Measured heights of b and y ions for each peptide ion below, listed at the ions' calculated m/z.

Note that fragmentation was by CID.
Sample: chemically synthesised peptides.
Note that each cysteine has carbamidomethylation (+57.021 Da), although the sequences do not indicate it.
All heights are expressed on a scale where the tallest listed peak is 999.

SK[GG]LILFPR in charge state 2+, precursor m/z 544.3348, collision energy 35
1) 175.12	30 y_1+
2) 266.67	20 y_4++
3) 272.17	360 y_2+
4) 330.18	260 b_2+
5) 419.24	709 y_3+
6) 443.26	420 b_3+
7) 500.82	80 y_7++
8) 532.32	559 y_4+
9) 556.35	240 b_4+
10) 645.41	609 y_5+
11) 669.43	460 b_5+
12) 758.49	999 y_6+
13) 816.50	310 b_6+
14) 913.55	20 b_7+

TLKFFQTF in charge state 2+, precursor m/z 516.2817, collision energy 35
1) 166.09	400 y_1+
2) 215.14	350 b_2+
3) 245.65	150 b_4++
4) 267.13	549 y_2+
5) 343.23	100 b_3+
6) 383.22	100 b_6++
7) 395.19	200 y_3+
8) 433.74	599 b_7++
9) 490.30	150 b_4+
10) 637.37	250 b_5+
11) 689.33	400 y_5+
12) 765.43	649 b_6+
13) 817.42	999 y_6+
14) 866.48	699 b_7+

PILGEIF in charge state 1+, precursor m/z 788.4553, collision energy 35
1) 279.17	20 y_2+
2) 324.23	80 b_3+
3) 381.25	40 b_4+
4) 408.21	10 y_3+
5) 465.23	20 y_4+
6) 510.29	649 b_5+
7) 578.32	110 y_5+
8) 623.38	999 b_6+
9) 691.40	20 y_6+

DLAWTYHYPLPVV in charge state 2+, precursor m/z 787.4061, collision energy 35
1) 300.16	40 b_3+
2) 314.21	340 y_3+
3) 486.23	40 b_4+
4) 524.34	50 y_5+
5) 525.74	10 b_8++
6) 587.28	50 b_5+
7) 630.81	30 b_10++
8) 637.83	80 y_10++
9) 673.35	80 y_11++
10) 679.33	390 b_11++
11) 687.41	50 y_6+
12) 728.87	999 b_12++
13) 729.89	240 y_12++
14) 750.35	30 b_6+
15) 824.47	50 y_7+
16) 887.40	30 b_7+
17) 987.53	110 y_8+
18) 1050.47	80 b_8+
19) 1088.58	170 y_9+
20) 1147.52	20 b_9+
21) 1260.60	839 b_10+
22) 1274.66	50 y_10+
23) 1345.69	10 y_11+

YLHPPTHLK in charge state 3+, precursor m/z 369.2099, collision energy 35
1) 130.60	68 y_2++
2) 147.11	68 y_1+
3) 249.66	204 y_4++
4) 256.14	45 b_4++
5) 260.20	23 y_2+
6) 277.15	204 b_2+
7) 298.18	23 y_5++
8) 346.71	999 y_6++
9) 355.19	68 b_6++
10) 397.26	45 y_3+
11) 414.21	409 b_3+
12) 415.24	613 y_7++
13) 423.72	68 b_7++
14) 471.78	91 y_8++
15) 480.26	45 b_8++
16) 498.30	159 y_4+
17) 511.27	23 b_4+
18) 595.36	68 y_5+
19) 692.41	68 y_6+

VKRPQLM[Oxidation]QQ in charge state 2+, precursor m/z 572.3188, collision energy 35
1) 228.17	280 b_2+
2) 241.17	30 b_4++
3) 275.14	40 y_2+
4) 361.74	10 b_6++
5) 384.27	170 b_3+
6) 422.17	50 y_3+
7) 435.25	10 b_7++
8) 458.74	290 y_7++
9) 481.32	30 b_4+
10) 499.28	260 b_8++
11) 522.78	80 y_8++
12) 535.25	110 y_4+
13) 609.38	50 b_5+
14) 722.47	100 b_6+
15) 760.37	210 y_6+
16) 869.50	170 b_7+
17) 916.47	999 y_7+
18) 997.56	110 b_8+

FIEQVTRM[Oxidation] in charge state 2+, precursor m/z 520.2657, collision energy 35
1) 166.05	140 y_1+
2) 261.16	270 b_2+
3) 322.15	160 y_2+
4) 325.67	10 y_5++
5) 390.20	240 b_3+
6) 423.20	559 y_3+
7) 437.74	60 b_7++
8) 446.73	60 y_7++
9) 617.33	220 b_5+
10) 650.33	330 y_5+
11) 718.38	80 b_6+
12) 779.37	999 y_6+
13) 874.48	519 b_7+
14) 892.46	20 y_7+

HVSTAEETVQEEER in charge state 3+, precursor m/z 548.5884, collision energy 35
1) 175.12	63 y_1+
2) 217.11	16 y_3++
3) 237.13	16 b_2+
4) 248.63	48 b_5++
5) 304.16	111 y_2+
6) 313.15	16 b_6++
7) 345.66	174 y_5++
8) 377.67	79 b_7++
9) 395.19	95 y_6++
10) 425.21	16 b_4+
11) 428.20	333 b_8++
12) 433.20	206 y_3+
13) 445.71	111 y_7++
14) 477.73	729 b_9++
15) 496.25	95 b_5+
16) 510.24	79 y_8++
17) 541.76	32 b_10++
18) 562.25	333 y_4+
19) 606.28	143 b_11++
20) 625.29	95 b_6+
21) 670.80	174 b_12++
22) 690.31	999 y_5+
23) 735.32	143 b_13++
24) 754.34	159 b_7+
25) 789.37	127 y_6+
26) 855.38	143 b_8+
27) 890.42	48 y_7+
28) 954.45	95 b_9+

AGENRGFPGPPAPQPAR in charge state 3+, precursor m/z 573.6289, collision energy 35
1) 284.66	70 y_5++
2) 343.21	70 y_3+
3) 366.67	20 b_7++
4) 368.71	20 y_7++
5) 415.20	70 b_8++
6) 417.24	729 y_8++
7) 443.71	160 b_9++
8) 492.24	589 b_10++
9) 494.27	999 y_10++
10) 528.25	30 b_5+
11) 540.76	60 b_11++
12) 567.81	50 y_11++
13) 568.32	280 y_5+
14) 596.32	20 y_12++
15) 624.81	10 b_13++
16) 639.36	40 y_6+
17) 688.84	80 b_14++
18) 731.39	30 y_14++
19) 732.34	549 b_7+
20) 736.41	549 y_7+
21) 737.37	210 b_15++
22) 795.91	20 y_15++
23) 833.46	80 y_8+
24) 886.42	400 b_9+
25) 890.48	50 y_9+
26) 987.54	20 y_10+
27) 1151.56	30 b_12+

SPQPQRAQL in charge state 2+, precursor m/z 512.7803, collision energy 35
1) 185.09	20 b_2+
2) 260.16	20 y_2+
3) 313.15	60 b_3+
4) 331.20	10 y_3+
5) 356.71	30 y_6++
6) 420.74	70 y_7++
7) 447.23	440 b_8++
8) 469.26	160 y_8++
9) 487.30	70 y_4+
10) 538.26	20 b_5+
11) 615.36	30 y_5+
12) 694.36	40 b_6+
13) 712.41	999 y_6+
14) 765.40	60 b_7+
15) 840.47	90 y_7+

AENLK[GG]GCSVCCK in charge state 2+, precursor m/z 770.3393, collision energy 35
1) 307.14	50 y_2+
2) 315.13	70 b_3+
3) 428.21	80 b_4+
4) 467.17	250 y_3+
5) 556.74	100 y_8++
6) 566.24	90 y_4+
7) 613.28	140 y_9++
8) 617.27	10 b_10++
9) 653.27	240 y_5+
10) 670.35	699 b_5+
11) 697.29	30 b_11++
12) 727.37	50 b_6+
13) 734.82	30 y_11++
14) 813.31	110 y_6+
15) 870.33	999 y_7+
16) 887.40	80 b_7+
17) 974.44	30 b_8+
18) 1073.50	140 b_9+
19) 1112.46	250 y_8+
20) 1225.55	30 y_9+
21) 1233.54	50 b_10+
22) 1393.57	40 b_11+

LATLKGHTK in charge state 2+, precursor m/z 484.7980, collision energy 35
1) 147.11	131 y_1+
2) 185.13	184 b_2+
3) 248.16	158 y_2+
4) 286.18	210 b_3+
5) 342.21	79 y_6++
6) 361.22	53 b_7++
7) 385.22	79 y_3+
8) 392.74	946 y_7++
9) 399.26	184 b_4+
10) 411.75	184 b_8++
11) 428.26	999 y_8++
12) 442.24	500 y_4+
13) 527.36	53 b_5+
14) 570.34	315 y_5+
15) 584.38	79 b_6+
16) 683.42	184 y_6+
17) 721.44	237 b_7+
18) 784.47	289 y_7+
19) 822.48	315 b_8+
20) 855.50	53 y_8+

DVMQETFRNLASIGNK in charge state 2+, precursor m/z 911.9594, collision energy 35
1) 261.16	20 y_2+
2) 318.18	260 y_3+
3) 346.14	20 b_3+
4) 408.73	10 y_8++
5) 431.26	190 y_4+
6) 474.20	30 b_4+
7) 504.23	20 b_8++
8) 518.29	390 y_5+
9) 560.32	20 y_10++
10) 561.26	40 b_9++
11) 589.33	200 y_6+
12) 603.24	80 b_5+
13) 610.84	50 y_11++
14) 617.80	130 b_10++
15) 653.32	60 b_11++
16) 675.36	50 y_12++
17) 696.83	50 b_12++
18) 702.41	80 y_7+
19) 704.29	40 b_6+
20) 739.39	190 y_13++
21) 753.37	20 b_13++
22) 781.89	50 b_14++
23) 804.91	420 y_14++
24) 816.46	130 y_8+
25) 838.91	40 b_15++
26) 851.36	40 b_7+
27) 854.45	999 y_15++
28) 972.56	150 y_9+
29) 1007.46	180 b_8+
30) 1119.63	160 y_10+
31) 1121.50	180 b_9+
32) 1220.67	250 y_11+
33) 1234.59	470 b_10+
34) 1305.63	919 b_11+
35) 1349.72	120 y_12+
36) 1392.66	390 b_12+
37) 1477.78	180 y_13+
38) 1505.74	759 b_13+
39) 1562.76	230 b_14+
40) 1608.82	20 y_14+
41) 1676.81	130 b_15+